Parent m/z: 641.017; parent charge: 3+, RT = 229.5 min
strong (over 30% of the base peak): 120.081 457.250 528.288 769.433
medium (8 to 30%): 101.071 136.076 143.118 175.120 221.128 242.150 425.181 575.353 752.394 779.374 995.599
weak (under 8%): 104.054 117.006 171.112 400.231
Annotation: 175.12 is y1 +R; 400.23 is y3 +PQ; 457.25 is y4 +G; 528.29 is y5 +A; 769.43 is y7 +QL; 995.60 is y9 +LL; 171.11 is b2 +VA; 779.37 is b7; 752.39 is y7-NH3; 143.12 is a2; 242.15 is int(LQ); 425.18 is int(NYF); 101.07 is imm(Q); 104.05 is imm(M); 120.08 is imm(F); 136.08 is imm(Y)
Peptide call: VASMLNYFLLQLAGPQR
Assignment confidence: confident
Lower-ranked matches: -
PTMs: none
Elemental formula: C88H141N23O23S
Precursor neutral mass: 1920.029 Da
Residues whose order the peaks leave open: V1-A2, S3-Y7, Q11-L12, P15-Q16

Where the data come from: Peptides were produced with trypsin as the protease. Note that the instrument was Q Exactive.